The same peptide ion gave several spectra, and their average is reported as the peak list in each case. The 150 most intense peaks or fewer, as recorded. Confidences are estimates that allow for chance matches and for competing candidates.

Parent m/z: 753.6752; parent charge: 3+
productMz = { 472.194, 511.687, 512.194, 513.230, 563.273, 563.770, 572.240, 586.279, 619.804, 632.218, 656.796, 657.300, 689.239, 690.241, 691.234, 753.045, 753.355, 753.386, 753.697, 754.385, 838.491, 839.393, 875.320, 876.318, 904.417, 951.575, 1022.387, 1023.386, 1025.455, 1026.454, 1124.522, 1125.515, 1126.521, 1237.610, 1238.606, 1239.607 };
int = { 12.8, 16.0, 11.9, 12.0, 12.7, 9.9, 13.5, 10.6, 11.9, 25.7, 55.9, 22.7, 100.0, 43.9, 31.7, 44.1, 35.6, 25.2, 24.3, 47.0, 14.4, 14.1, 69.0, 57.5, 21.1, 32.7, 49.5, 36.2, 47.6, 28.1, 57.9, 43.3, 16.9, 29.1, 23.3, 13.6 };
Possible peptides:
* EAYAHPAVEGVIFWGC[Carbamidomethyl]MQGH, probability 0.90
Modified residues: carbamidomethylation on C16
Formula: C102H143N27O28S2
Theoretical neutral mass: 2258.0037 Da
Share of listed intensity explained: 67%
Matched peaks: [(472.194, "y4"), (511.687, "y8++"), (512.194, "y8++ isotope"), (513.230, "b10++"), (572.240, "b5"), (632.218, "y5"), (689.239, "y6"), (690.241, "y6 isotope"), (691.234, "y6 2nd isotope"), (839.393, "b8"), (875.320, "y7"), (876.318, "y7 isotope"), (1022.387, "y8"), (1023.386, "y8 isotope"), (1025.455, "b10"), (1026.454, "b10 isotope"), (1124.522, "b11"), (1125.515, "b11 isotope"), (1126.521, "b11 2nd isotope"), (1237.610, "b12"), (1238.606, "b12 isotope"), (1239.607, "b12 2nd isotope")]

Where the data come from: The sample was taken from Zea mays. Precursor fragmentation: CID.